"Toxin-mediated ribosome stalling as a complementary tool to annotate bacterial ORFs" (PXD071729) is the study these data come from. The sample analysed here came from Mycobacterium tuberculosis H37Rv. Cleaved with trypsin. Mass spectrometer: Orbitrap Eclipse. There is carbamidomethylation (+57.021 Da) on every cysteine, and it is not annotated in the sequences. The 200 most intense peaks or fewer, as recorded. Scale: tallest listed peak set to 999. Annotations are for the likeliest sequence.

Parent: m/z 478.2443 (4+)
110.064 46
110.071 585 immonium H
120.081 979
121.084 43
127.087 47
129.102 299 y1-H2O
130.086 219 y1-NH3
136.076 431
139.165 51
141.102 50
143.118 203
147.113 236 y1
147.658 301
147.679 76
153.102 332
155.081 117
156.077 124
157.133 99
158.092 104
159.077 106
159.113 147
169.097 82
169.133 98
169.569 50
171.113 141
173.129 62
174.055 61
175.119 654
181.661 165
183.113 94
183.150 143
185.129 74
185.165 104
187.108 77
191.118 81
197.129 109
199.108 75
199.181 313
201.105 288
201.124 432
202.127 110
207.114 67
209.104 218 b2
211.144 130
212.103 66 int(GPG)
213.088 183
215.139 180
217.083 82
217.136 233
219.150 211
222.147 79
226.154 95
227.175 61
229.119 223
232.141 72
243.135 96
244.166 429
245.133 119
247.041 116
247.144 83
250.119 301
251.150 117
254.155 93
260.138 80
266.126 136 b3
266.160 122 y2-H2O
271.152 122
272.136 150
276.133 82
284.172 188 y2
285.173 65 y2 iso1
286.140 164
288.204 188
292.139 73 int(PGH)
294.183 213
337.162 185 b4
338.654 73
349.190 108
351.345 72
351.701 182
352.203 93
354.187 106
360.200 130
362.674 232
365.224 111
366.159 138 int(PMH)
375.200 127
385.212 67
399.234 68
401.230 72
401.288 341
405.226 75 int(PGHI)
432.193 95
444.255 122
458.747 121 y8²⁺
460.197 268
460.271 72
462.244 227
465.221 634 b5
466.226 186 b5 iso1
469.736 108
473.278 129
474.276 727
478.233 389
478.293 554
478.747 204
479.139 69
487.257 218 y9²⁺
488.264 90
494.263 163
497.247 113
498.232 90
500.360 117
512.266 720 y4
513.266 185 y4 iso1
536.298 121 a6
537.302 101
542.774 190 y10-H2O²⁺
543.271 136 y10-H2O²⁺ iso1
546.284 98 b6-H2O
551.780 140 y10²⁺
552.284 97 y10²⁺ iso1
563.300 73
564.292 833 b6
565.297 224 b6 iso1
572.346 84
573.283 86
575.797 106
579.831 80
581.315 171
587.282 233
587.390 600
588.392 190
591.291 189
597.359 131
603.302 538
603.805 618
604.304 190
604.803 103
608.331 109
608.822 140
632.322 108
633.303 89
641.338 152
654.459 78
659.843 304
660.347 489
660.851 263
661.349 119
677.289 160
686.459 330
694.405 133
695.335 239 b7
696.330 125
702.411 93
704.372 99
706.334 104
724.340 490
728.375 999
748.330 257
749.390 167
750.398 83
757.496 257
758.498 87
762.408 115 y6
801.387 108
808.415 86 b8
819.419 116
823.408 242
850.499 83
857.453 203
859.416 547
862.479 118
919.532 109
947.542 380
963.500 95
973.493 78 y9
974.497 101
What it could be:
1. AHGAQVMIEGPGHIPMHK 0.99
Modifications: none | Calculated monoisotopic mass: 1908.9451 Da | Error: +1.6 ppm | Explained intensity: 21% | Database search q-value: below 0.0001 | Protein: Phosphomethylpyrimidine synthase (thiC, P9WG79) | Organism: Mycobacterium tuberculosis | Precursor neutral mass: 1908.948 Da